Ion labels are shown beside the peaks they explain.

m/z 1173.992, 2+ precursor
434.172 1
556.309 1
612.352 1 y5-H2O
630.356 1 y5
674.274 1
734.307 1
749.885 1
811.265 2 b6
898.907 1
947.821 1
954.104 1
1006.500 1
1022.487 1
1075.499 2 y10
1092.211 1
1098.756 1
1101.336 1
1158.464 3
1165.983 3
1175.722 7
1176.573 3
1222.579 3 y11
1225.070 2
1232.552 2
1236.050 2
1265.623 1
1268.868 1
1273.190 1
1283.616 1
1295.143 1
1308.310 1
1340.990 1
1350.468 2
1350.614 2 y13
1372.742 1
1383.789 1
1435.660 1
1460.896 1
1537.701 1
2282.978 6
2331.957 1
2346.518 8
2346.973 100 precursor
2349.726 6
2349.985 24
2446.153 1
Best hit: M(ox)C(cam)INM(ox)EWGAFGDDGTLNDIR
Reliability: very likely, 90%
Alternative assignments: none
Modifications: oxidation on M1, carbamidomethylation on C2 and oxidation on M5; Formula: C97H147N27O35S3; Calculated monoisotopic mass: 2345.9715 Da; Backbone bonds with an ion: 5 of 19; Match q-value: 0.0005; Protein: Hexokinase-2 (Hk2, O08528); Position in protein: 255-274; Organism: Mus musculus; Precursor neutral mass: 2345.969 Da; Residues whose order the peaks leave open: M1-E6, G8-A9, G11-T15, L16-R20

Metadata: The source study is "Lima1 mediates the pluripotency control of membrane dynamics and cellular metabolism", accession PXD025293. The analysed material came from Mus musculus. The study examines the role of Lima1 in mouse embryos and pluripotent stem cells, including its control by the naive pluripotency circuit and its function in membrane blebbing and mitochondrial energetics. This proteomics dataset identifies potential Lima1 interactors by proximity-dependent biotinylation followed by enrichment of biotinylated peptides. Recorded for this sample: treatment: proximity-dependent biotinylation of Lima1 interactors; extract: anti-biotin antibody enrichment of biotinylated peptides. Digested with trypsin. Spectra were acquired on timsTOF Pro. Processing: isotope clusters collapsed and converted to charge 1; other peaks left as measured.